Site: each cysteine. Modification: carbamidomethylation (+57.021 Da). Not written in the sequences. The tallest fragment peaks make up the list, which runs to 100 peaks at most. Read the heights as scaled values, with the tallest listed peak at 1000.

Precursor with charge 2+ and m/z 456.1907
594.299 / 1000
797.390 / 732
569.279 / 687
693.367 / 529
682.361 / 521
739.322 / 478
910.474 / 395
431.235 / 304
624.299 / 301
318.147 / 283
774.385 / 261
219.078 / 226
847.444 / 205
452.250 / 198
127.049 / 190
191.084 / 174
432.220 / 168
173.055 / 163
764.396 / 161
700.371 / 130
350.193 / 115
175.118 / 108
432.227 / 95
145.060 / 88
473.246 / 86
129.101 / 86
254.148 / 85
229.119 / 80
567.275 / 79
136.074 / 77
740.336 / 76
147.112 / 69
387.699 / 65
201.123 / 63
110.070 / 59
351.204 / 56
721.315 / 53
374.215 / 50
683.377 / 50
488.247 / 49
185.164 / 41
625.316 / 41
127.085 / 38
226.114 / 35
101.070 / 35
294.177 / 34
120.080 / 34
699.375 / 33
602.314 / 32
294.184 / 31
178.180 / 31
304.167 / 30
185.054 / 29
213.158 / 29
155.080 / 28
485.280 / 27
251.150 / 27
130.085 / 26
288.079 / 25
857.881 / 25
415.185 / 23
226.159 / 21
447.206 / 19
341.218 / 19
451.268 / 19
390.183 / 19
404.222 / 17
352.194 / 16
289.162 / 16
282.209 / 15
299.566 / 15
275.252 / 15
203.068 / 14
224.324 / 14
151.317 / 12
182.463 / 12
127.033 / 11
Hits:
1) GDDGDTGFK (secure)
PTMs: none; Formula: C37H54N10O17; Cleavages seen: 7 of 8; Observed mass: 910.367 Da
Assignments: 120.080 = immonium F, 129.101 = y1-H2O, 130.085 = y1-NH3, 145.060 = a2, 147.112 = y1, 173.055 = b2, 288.079 = b3, 294.184 = y2, 351.204 = y3, 452.250 = y4, 567.275 = y5, 624.299 = y6, 721.315 = y7-H2O, 739.322 = y7
Further peaks fit a co-eluting peptide: IDLHQER (2+, m/z 455.74): 175.118 = y1, 229.119 = b2, 432.220 = y3, 569.279 = y4, 682.361 = y5, 797.390 = y6

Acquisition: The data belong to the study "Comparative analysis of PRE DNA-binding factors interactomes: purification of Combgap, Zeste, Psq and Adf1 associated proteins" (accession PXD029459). The sample under study is from Drosophila melanogaster. Sample details: strain: S2 cells; material: nuclear extract; extract: immunoprecipitation eluate. The digest was prepared with trypsin. Measurements were performed with Orbitrap Fusion Lumos as the instrument.